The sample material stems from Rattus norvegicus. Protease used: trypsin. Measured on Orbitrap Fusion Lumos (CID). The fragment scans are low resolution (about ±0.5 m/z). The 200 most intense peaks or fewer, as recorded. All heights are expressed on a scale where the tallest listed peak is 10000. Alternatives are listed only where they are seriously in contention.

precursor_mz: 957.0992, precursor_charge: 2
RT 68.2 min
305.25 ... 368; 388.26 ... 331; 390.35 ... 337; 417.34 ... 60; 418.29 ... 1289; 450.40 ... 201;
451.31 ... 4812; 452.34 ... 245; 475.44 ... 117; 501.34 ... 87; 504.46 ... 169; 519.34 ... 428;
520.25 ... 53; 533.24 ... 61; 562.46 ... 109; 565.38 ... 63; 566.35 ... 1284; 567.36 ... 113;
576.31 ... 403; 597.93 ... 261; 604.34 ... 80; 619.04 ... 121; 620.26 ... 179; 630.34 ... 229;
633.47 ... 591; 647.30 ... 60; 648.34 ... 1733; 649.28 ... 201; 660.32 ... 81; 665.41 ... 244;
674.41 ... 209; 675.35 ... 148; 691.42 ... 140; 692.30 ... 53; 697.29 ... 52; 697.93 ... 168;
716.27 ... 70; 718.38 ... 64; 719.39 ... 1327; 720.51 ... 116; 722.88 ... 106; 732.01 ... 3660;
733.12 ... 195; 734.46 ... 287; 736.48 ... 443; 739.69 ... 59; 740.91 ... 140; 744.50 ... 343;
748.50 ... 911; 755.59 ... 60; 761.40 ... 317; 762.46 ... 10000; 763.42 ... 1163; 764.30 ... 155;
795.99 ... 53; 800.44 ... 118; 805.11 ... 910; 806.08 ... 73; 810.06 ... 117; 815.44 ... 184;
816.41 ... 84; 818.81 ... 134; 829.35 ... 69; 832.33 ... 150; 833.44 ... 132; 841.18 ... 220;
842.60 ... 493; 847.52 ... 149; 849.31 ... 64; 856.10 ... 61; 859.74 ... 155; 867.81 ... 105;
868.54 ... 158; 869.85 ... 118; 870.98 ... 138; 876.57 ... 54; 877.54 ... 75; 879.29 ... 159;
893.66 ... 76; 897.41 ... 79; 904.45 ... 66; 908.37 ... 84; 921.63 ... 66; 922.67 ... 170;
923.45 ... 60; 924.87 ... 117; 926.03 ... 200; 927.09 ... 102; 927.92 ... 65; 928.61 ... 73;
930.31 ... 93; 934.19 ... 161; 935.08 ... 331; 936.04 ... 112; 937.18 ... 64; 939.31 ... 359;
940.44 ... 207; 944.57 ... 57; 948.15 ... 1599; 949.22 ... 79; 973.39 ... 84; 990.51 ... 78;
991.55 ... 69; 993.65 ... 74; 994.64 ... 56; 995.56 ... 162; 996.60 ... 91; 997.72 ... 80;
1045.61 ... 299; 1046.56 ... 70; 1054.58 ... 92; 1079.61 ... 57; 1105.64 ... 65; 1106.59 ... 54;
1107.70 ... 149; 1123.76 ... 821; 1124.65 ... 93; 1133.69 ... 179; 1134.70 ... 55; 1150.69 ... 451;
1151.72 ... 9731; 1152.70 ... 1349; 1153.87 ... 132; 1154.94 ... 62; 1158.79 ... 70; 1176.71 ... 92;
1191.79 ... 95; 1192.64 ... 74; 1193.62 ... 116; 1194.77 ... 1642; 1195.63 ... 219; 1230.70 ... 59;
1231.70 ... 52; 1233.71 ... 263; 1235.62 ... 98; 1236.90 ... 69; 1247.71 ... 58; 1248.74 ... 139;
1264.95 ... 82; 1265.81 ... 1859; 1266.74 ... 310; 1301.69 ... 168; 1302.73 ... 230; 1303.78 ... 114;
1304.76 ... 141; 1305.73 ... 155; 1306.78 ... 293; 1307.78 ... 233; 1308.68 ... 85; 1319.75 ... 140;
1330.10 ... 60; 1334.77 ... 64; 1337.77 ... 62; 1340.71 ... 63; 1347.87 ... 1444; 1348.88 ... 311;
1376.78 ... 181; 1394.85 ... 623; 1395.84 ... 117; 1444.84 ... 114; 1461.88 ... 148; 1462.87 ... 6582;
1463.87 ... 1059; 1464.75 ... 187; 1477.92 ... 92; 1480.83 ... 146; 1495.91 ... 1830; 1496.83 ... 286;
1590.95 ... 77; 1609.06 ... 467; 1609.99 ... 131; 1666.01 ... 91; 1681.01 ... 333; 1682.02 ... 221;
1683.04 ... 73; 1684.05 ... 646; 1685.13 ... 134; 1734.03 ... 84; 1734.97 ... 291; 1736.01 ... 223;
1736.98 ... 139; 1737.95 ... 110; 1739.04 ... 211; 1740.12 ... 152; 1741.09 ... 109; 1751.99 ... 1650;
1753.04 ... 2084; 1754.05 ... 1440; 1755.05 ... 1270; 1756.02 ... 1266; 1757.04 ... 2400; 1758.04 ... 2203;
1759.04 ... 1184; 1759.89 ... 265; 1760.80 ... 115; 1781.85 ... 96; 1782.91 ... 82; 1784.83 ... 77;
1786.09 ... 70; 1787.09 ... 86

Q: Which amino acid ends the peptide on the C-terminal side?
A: Lysine, i.e. K.

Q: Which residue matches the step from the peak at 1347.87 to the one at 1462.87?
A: With a residue mass of 115.03, aspartate (D) matches the gap of 115.00.

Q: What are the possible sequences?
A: (+304.21)-LTEAK(+304.21)PVDK(+304.21)
ID confidence: 0.99
Close rivals: n/a

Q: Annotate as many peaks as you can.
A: 390.35 is a1, 418.29 is b1, 451.31 is y1, 452.34 is y1 M+1, 519.34 is b2, 520.25 is b2 M+1, 566.35 is y2, 567.36 is y2 M+1, 597.93 is y5++, 630.34 is b3-H2O, 633.47 is y6++, 648.34 is b3, 649.28 is b3 M+1, 665.41 is y3, 674.41 is b7++, 719.39 is b4, 720.51 is b4 M+1, 732.01 is b8++, 744.50 is y4-H2O, 748.50 is y8++, 762.46 is y4, 763.42 is y4 M+1, 948.15 is precursor-H2O++, 1123.76 is a5, 1151.72 is b5, 1152.70 is b5 M+1, 1194.77 is y5, 1195.63 is y5 M+1, 1265.81 is y6, 1266.74 is y6 M+1, 1347.87 is b7, 1348.88 is b7 M+1, 1394.85 is y7, 1395.84 is y7 M+1, 1462.87 is b8, 1463.87 is b8 M+1, 1495.91 is y8, 1496.83 is y8 M+1

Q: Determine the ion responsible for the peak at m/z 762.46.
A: mz=762.46; ion=y4; description=the last 4 residues (PVDK), charge 1+

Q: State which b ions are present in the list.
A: b1, b2, b3, b4, b5, b7 and b8.

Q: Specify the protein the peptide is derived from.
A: Large ribosomal subunit protein bL12m (Mrpl12, D3ZXF9), residues 212 to 220.